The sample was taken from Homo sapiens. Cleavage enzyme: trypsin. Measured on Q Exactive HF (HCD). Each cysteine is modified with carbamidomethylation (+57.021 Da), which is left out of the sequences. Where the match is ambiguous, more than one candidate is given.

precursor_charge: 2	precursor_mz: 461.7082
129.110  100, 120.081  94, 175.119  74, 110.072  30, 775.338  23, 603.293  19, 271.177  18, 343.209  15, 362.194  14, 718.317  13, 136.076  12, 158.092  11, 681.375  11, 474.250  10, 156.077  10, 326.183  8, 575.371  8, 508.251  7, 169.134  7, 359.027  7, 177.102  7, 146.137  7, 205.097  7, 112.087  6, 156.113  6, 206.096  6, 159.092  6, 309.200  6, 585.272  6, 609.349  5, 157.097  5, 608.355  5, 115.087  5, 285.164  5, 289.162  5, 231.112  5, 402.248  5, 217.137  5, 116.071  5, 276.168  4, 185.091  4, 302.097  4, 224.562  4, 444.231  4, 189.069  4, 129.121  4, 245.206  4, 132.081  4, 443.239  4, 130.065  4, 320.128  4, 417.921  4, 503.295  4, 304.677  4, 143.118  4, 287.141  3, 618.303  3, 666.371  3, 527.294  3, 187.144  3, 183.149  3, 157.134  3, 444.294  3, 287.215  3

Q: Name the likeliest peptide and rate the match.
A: FGDEMPAR
Match confidence: 99%

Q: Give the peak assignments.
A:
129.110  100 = none, 120.081  94 = immonium F, 175.119  74 = y1+, 110.072  30 = none, 775.338  23 = y7+, 603.293  19 = y5+, 271.177  18 = none, 343.209  15 = y3+, 362.194  14 = none, 718.317  13 = y6+, 136.076  12 = none, 158.092  11 = y1-NH3+, 681.375  11 = none, 474.250  10 = y4+, 156.077  10 = none, 326.183  8 = y3-NH3+, 575.371  8 = none, 508.251  7 = none, 169.134  7 = none, 359.027  7 = none, 177.102  7 = a2+, 146.137  7 = none, 205.097  7 = b2+, 112.087  6 = immonium R-NH3, 156.113  6 = none, 206.096  6 = none, 159.092  6 = none, 309.200  6 = none, 585.272  6 = none, 609.349  5 = none, 157.097  5 = none, 608.355  5 = none, 115.087  5 = none, 285.164  5 = none, 289.162  5 = none, 231.112  5 = none, 402.248  5 = none, 217.137  5 = none, 116.071  5 = none, 276.168  4 = none, 185.091  4 = none, 302.097  4 = internal GDE, 224.562  4 = none, 444.231  4 = none, 189.069  4 = none, 129.121  4 = none, 245.206  4 = none, 132.081  4 = none, 443.239  4 = none, 130.065  4 = none, 320.128  4 = b3+, 417.921  4 = none, 503.295  4 = none, 304.677  4 = none, 143.118  4 = none, 287.141  3 = none, 618.303  3 = none, 666.371  3 = none, 527.294  3 = none, 187.144  3 = none, 183.149  3 = none, 157.134  3 = none, 444.294  3 = none, 287.215  3 = none

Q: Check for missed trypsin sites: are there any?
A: None.

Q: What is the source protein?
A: Voltage-dependent P/Q-type calcium channel subunit alpha-1A (CACNA1A, O00555), residues 4 to 11.